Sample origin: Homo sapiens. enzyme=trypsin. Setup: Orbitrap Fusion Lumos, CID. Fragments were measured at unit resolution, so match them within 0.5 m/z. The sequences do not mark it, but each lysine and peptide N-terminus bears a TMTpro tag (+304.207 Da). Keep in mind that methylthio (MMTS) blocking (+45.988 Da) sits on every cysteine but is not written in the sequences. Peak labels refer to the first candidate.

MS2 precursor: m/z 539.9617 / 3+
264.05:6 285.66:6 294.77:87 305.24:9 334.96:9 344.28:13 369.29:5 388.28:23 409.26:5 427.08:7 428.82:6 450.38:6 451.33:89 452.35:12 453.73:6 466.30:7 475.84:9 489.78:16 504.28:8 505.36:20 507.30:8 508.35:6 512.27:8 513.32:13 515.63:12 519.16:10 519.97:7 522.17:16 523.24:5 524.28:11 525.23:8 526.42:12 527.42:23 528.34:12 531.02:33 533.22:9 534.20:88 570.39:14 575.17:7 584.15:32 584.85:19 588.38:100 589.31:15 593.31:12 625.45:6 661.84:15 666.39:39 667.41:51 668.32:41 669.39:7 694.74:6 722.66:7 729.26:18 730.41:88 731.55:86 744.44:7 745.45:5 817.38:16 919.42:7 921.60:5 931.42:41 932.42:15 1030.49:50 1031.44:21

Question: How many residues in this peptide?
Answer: 8 residues in total.

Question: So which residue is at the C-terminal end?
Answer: Lysine (K).

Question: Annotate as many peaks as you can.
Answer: 451.33: y1 +K, 588.38: y2 +H, 294.77: y2²⁺, 344.28: y3²⁺ +V, 475.84: y5²⁺ +CN, 505.36: b2 +TV, 817.38: b4 +YC, 409.26: b4²⁺, 931.42: b5 +N, 466.30: b5²⁺, 1030.49: b6 +V, 515.63: b6²⁺, 584.15: b7²⁺ +H, 570.39: y2-H2O, 534.20: precursor-H2O³⁺, 452.35: y1 iso1, 589.31: y2 iso1, 932.42: b5 iso1, 1031.44: b6 iso1

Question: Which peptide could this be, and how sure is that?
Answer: TVYCNVHK, probability 99%

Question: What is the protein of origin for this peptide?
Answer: Transcription intermediary factor 1-beta (TRIM28, Q13263), residues 206 to 213.